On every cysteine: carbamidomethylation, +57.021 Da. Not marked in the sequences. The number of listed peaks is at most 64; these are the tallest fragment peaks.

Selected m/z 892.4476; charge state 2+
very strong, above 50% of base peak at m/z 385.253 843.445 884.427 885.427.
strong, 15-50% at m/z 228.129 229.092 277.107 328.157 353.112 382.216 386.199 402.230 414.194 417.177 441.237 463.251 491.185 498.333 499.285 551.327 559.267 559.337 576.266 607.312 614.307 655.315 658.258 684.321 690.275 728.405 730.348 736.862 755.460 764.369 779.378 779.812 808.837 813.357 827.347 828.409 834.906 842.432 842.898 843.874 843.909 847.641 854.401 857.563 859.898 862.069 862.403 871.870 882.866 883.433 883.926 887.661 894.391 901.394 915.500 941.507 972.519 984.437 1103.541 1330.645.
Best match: VSAQLDDNVDDNIPLR [secure]
Mods: none | Share of listed intensity explained: 24% | Bond coverage: 8 of 15 | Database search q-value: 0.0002 | Protein: Sorting nexin-13 (SNX13, Q9Y5W8) | Position in protein: 770-785
Peak labels: y(3) = 385.25; b(4) = 386.20; y(4) = 498.33; b(5) = 499.29; b(6) = 614.31; y(7) = 842.43; y(15)^2 = 842.90; p-H2O^2 = 883.43; p-NH3^2 = 883.93; p-NH3^2 iso1 = 884.43; y(8) = 941.51

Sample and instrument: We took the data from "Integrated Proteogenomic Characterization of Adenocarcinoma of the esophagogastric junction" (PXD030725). The sample was prepared from Homo sapiens. Conditions of this sample: material: esophagogastric junction tissue. Digestion was done with trypsin. Acquisition instrument: autoflex.